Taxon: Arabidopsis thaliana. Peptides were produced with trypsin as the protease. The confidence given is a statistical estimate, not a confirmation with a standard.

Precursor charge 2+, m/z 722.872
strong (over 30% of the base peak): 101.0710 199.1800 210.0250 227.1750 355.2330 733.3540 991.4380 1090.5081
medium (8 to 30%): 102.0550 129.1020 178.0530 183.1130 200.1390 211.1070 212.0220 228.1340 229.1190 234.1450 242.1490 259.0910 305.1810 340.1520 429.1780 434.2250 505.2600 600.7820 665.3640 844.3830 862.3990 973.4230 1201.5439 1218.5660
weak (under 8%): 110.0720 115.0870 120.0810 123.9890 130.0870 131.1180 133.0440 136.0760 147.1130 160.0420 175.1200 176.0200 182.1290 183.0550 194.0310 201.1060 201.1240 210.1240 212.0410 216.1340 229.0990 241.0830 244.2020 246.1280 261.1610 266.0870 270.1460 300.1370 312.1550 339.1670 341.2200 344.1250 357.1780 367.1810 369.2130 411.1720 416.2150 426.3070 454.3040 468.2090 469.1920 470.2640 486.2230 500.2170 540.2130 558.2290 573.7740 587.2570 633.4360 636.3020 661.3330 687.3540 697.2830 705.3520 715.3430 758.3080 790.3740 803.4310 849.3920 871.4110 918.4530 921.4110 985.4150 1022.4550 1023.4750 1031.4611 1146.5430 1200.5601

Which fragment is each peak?
y7 (733.35); a2 (199.18); y9 (991.44); b3 (355.23); y10 (1090.51); imm(Q) (101.07); b2 (227.18); y8 (862.40); int(QV-CO) (200.14); y11-H2O++ (600.78); y11 (1218.57); y11-NH3 (1201.54); y1-H2O (129.10); y3 (305.18); y5 (505.26); int(QV) (228.13); y4 (434.23); int(IQ) (242.15); int(EE) (259.09); y2 (234.15); int(VE-H2O) (211.11); y8-H2O (844.38); int(EPMA) (429.18); imm(E) (102.06); y9-H2O (973.42); int(VE) (229.12); int(QVE) (357.18); int(PMAEA) (500.22); y1 (147.11); int(EE-H2O) (241.08); b4 (454.30); y11-H2O (1200.56); int(QVE-H2O) (339.17); y7-H2O (715.34); int(VE-CO) (201.12); int(QVEE) (486.22); y6 (636.30); int(PM-CO) (201.11); y7++ (367.18); int(PMA) (300.14); y1-NH3 (130.09); a4 (426.31); int(IQVE) (470.26); int(IQV) (341.22); int(PM) (229.10); y2-H2O (216.13); y4-H2O (416.22)

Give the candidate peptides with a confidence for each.
LIQVEEPMAEASK, probability 0.99

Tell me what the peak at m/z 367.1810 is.
The signal at m/z 367.1810 is annotated y7++: the last 7 residues (PMAEASK), charge 2+.

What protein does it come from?
N-terminal acetyltransferase A complex auxiliary subunit NAA15 (NAA15, Q8VZM1), residues 643 to 655; the same sequence is also encoded elsewhere (other genes: 2).

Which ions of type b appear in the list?
b2, b3 and b4.